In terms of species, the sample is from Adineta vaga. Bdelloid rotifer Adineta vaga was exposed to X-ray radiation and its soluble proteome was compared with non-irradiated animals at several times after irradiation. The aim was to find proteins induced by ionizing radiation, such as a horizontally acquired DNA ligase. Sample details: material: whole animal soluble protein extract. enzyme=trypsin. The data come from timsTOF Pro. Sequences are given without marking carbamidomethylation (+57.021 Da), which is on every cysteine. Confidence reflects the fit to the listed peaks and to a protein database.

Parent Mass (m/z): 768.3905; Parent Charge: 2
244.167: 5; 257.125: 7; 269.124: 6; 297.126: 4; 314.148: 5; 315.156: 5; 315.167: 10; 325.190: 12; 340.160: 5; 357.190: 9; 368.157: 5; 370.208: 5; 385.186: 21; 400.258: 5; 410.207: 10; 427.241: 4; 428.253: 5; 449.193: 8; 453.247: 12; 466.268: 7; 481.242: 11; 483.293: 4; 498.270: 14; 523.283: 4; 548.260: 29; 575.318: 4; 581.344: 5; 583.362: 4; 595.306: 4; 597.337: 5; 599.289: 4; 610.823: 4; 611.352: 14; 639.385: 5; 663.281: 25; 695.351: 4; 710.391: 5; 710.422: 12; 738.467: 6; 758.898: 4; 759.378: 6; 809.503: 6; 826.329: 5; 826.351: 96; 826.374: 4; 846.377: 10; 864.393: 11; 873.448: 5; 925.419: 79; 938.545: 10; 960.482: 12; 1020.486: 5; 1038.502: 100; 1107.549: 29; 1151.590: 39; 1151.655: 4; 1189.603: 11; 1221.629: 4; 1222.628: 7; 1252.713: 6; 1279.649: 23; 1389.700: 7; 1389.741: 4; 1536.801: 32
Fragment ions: 257.13 is b(3) | 314.15 is b(4) | 357.19 is a(5) | 368.16 is b(5)-NH3 | 370.21 is internal QGAI | 385.19 is b(5) | 449.19 is y(3) | 481.24 is b(6)-NH3 | 498.27 is b(6) | 548.26 is y(4) | 611.35 is b(7) | 663.28 is y(5) | 695.35 is y(12)-H2O^2 | 710.42 is b(8) | 759.38 is parent-H2O^2 | 826.35 is y(6) | 925.42 is y(7) | 1020.49 is y(8)-H2O | 1038.50 is y(8) | 1151.59 is y(9) | 1222.63 is y(10) | 1279.65 is y(11) | 1389.70 is y(12)-H2O
Proposed peptide: GAQGAILVYDVCNR
P(correct): 99%
Calculated mass: 1534.7562 Da; Error: +6.7 ppm; Share of listed intensity explained: 64%; Backbone bonds with an ion: 9 of 13; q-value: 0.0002; Neutral mass: 1534.766 Da
Probable second peptide in the scan: SGGLIFSYEHSIPK/2 at m/z 767.90, with 244.17 is y(2) | 315.17 is b(4) | 428.25 is b(5) | 575.32 is b(6) | 581.34 is y(5) | 873.45 is y(7) | 960.48 is y(8) | 1107.55 is y(9)